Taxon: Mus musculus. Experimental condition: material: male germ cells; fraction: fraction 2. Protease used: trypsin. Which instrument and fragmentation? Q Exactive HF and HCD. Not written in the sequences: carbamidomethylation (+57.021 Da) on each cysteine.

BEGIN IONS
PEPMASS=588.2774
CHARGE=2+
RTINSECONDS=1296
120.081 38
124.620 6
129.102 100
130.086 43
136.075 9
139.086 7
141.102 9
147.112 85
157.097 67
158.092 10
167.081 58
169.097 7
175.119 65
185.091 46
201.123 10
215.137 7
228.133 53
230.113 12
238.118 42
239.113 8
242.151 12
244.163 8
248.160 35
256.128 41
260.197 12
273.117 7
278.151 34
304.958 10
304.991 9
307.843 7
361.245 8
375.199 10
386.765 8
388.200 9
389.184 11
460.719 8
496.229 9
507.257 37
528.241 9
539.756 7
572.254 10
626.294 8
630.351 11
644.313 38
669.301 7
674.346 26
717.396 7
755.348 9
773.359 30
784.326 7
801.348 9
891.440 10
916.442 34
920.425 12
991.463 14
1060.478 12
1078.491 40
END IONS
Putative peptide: PSAFEHTQMK
Posterior probability: 99%
Other possibilities: none found
Elemental formula: C51H78N14O16S
Calculated monoisotopic mass: 1174.5441 Da
Precursor error: -3.3 ppm
Cleavages seen: 8 of 9
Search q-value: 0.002
Protein's organism: Mus musculus
Observed mass: 1174.540 Da
Order not fixed by the main ion series: T7-Q8
Peak assignments:
120.08  immonium F
129.10  y1-H2O
130.09  y1-NH3
147.11  y1
157.10  a2
167.08  b2-H2O
185.09  b2
228.13  a3
230.11  TQ internal
238.12  b3-H2O
239.11  HT internal
256.13  b3
278.15  y2
388.20  y3-H2O
389.18  y3-NH3
460.72  y7++
496.23  y8++
507.26  y4
539.76  y9++
644.31  y5
669.30  b6
755.35  y6-H2O
773.36  y6
920.43  y7
991.46  y8
1060.48  y9-H2O
1078.49  y9